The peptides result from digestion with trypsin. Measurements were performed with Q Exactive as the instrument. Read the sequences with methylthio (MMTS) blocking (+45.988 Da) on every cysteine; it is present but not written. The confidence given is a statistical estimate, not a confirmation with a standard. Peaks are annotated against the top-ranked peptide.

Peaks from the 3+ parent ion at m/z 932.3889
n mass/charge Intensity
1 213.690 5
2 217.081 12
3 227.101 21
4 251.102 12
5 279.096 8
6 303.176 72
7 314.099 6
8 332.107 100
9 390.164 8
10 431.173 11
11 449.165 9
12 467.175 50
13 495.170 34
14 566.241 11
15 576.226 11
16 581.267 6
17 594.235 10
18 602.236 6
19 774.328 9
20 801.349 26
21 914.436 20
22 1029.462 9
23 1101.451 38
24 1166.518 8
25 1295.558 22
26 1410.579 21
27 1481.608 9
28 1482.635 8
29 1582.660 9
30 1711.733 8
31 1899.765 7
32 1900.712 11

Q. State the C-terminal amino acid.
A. Residue: arginine (R).

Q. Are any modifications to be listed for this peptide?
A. Yes, this peptide carries deamidation on N13.

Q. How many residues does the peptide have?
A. The peptide is 23 residues long.

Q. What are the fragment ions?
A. 217.081 -> b2, 227.101 -> int. PE, 251.102 -> int. DY-28, 279.096 -> int. DY, 303.176 -> y2, 314.099 -> b3-18, 332.107 -> b3, 390.164 -> int. PEY, 467.175 -> a4, 495.170 -> b4, 566.241 -> a5, 576.226 -> b5-18, 581.267 -> y4, 594.235 -> b5, 801.349 -> y6, 914.436 -> y7, 1029.462 -> y8, 1101.451 -> y18^2+, 1166.518 -> y9, 1295.558 -> y10, 1410.579 -> y11, 1481.608 -> y12, 1582.660 -> y13, 1711.733 -> y14

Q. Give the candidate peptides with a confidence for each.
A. TDDYVPEYTETAN(+0.98)EHDLGYYDQR
ID confidence: 0.99

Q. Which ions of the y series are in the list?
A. y2, y4, y6, y7, y8, y9, y10, y11, y12, y13, y14 and y18.